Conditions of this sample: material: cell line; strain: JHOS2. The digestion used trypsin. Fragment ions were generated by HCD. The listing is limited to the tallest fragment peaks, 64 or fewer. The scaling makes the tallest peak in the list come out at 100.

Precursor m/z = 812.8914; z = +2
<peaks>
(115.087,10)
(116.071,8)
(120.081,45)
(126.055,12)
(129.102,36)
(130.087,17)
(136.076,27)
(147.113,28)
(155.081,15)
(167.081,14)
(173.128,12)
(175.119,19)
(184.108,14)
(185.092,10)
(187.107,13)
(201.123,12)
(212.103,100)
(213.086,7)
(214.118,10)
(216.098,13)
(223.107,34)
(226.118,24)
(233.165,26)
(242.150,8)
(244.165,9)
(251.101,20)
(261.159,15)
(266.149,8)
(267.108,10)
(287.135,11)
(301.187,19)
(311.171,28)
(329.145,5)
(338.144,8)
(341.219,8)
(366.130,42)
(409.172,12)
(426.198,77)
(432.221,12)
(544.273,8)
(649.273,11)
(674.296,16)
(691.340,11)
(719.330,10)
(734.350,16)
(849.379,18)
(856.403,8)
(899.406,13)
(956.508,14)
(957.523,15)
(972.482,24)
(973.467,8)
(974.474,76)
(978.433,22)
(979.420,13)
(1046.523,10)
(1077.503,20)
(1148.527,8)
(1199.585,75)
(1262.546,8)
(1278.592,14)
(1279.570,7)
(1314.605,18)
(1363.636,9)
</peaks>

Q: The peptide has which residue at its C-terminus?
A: Lysine, K.

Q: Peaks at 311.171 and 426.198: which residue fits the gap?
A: The spacing comes out at 115.027. That corresponds to aspartate (D), residue mass 115.027.

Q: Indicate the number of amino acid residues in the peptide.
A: The peptide has 14 residues.

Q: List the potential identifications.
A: PNVDPQPWFQDGPK
P(correct): 99%

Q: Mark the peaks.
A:
| m/z | ion |
|---|---|
| 147.113 | y1 |
| 244.165 | y2 |
| 301.187 | y3 |
| 544.273 | y5 |
| 691.340 | y6 |
| 974.474 | y8 |
| 1199.585 | y10 |
| 1314.605 | y11 |
| 212.103 | b2 |
| 311.171 | b3 |
| 426.198 | b4 |
| 129.102 | y1-H2O |
| 130.087 | y1-NH3 |
| 409.172 | b4-NH3 |
| 184.108 | a2 |
| 155.081 | internal-GP |
| 185.092 | internal-DP-CO |
| 213.086 | internal-DP |
| 214.118 | internal-NV |
| 226.118 | internal-PQ |
| 329.145 | internal-NVD |
| 674.296 | internal-PWFQD |
| 120.081 | immonium F |

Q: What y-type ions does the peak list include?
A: y1, y2, y3, y5, y6, y8, y10 and y11.

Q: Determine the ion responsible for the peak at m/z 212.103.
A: Ion: b2. m/z: 212.103. Corresponds to the first 2 residues (PN), charge 1+.

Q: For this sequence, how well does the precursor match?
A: The deviation from the calculated m/z of 812.8914 is +0.1 ppm.